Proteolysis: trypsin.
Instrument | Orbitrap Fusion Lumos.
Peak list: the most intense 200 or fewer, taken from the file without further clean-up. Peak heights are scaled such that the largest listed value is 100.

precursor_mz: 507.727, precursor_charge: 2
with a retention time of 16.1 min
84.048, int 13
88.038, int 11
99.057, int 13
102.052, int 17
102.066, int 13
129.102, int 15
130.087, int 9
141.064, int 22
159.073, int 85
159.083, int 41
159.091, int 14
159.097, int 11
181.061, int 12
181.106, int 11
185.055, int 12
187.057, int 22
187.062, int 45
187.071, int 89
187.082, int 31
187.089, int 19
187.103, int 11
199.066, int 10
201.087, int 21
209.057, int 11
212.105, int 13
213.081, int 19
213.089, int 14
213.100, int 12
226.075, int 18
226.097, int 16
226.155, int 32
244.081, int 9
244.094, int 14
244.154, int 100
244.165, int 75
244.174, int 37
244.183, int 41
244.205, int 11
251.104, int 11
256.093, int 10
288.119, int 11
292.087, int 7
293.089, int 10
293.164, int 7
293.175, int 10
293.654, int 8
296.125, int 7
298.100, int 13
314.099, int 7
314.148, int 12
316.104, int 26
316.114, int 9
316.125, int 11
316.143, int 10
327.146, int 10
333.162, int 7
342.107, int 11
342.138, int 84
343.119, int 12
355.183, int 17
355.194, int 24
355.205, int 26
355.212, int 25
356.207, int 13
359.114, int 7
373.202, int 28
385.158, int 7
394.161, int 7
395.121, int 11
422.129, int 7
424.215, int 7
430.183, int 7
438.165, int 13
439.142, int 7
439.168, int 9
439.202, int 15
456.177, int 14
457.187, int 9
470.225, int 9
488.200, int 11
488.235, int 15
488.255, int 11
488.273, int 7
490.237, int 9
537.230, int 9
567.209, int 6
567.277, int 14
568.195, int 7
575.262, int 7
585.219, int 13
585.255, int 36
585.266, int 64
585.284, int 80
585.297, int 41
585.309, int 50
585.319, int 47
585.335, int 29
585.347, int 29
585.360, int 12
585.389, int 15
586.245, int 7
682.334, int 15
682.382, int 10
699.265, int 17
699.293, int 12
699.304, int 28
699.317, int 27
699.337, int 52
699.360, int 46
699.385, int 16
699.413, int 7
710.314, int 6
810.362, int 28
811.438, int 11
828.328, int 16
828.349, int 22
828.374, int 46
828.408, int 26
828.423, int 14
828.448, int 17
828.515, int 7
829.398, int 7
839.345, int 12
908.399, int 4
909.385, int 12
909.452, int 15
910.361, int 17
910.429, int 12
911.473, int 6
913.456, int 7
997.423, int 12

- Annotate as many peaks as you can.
  b2	187.071
y5	585.284
y2	244.165
y7	828.374
y2-H2O	226.155
y7-H2O	810.362
y3-H2O	355.194
Imm-E	102.052
y1-H2O	129.102
y4	488.235
internal ENPD	456.177
y5-H2O	567.277
b3-H2O	298.100
a3	288.119
a1	88.038
y1-NH3	130.087
b3	316.114
y4-H2O	470.225
internal ENPD iso1	457.187

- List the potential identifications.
  DAENPDEPK
Probability correct: 99%
Also possible: nothing close

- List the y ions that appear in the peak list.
  y2, y4, y5 and y7.

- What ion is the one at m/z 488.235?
  At m/z 488.235: y4, corresponding to the last 4 residues (DEPK), charge 1+.

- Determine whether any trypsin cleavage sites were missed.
  It has none.